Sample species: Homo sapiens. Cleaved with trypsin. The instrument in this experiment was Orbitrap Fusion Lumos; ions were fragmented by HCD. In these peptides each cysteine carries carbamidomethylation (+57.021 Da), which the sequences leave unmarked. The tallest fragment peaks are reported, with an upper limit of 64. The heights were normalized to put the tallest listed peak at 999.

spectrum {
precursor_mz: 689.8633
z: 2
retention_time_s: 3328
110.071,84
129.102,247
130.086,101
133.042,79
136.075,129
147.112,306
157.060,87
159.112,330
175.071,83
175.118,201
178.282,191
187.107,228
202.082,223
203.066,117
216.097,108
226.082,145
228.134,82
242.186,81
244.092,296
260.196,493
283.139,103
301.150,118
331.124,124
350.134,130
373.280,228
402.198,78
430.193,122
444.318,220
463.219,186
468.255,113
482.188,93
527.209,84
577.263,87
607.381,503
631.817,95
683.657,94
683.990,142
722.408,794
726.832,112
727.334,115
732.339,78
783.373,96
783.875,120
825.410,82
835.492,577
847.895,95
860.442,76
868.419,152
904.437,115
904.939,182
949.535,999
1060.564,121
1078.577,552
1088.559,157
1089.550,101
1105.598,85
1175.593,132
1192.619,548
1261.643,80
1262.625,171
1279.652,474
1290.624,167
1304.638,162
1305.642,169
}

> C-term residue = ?
Lysine, K.

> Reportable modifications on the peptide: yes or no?
No, nothing to report.

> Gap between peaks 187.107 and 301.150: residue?
Observed difference: 114.043. Matching residue: asparagine (N). Residue mass: 114.043.

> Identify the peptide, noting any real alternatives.
VSNENLDYAILK
Confidence: 99%
Close rivals: none

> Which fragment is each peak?
129.102 -> y1-H2O; 130.086 -> y1-NH3; 136.075 -> imm. Y; 147.112 -> y1; 159.112 -> a2; 187.107 -> b2; 202.082 -> SN internal; 216.097 -> NE-CO internal; 226.082 -> NE-H2O internal; 228.134 -> NL internal; 242.186 -> y2-H2O; 244.092 -> NE internal; 260.196 -> y2; 283.139 -> b3-H2O; 301.150 -> b3; 331.124 -> SNE internal; 350.134 -> DYA internal; 373.280 -> y3; 402.198 -> a4; 430.193 -> b4; 444.318 -> y4; 463.219 -> LDYA internal; 527.209 -> b5-NH3; 607.381 -> y5; 631.817 -> y11-NH3^2+; 722.408 -> y6; 835.492 -> y7; 949.535 -> y8; 1060.564 -> y9-H2O; 1078.577 -> y9; 1175.593 -> y10-NH3; 1192.619 -> y10; 1261.643 -> y11-H2O; 1262.625 -> y11-NH3; 1279.652 -> y11

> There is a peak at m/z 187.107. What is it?
For m/z 187.107, the assignment is b2: the first 2 residues (VS), charge 1+.

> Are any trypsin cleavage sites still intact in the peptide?
Count: 0.

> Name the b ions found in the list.
b2, b3 and b4.

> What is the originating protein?
Serine protease FAM111B (FAM111B, Q6SJ93), residues 538 to 549.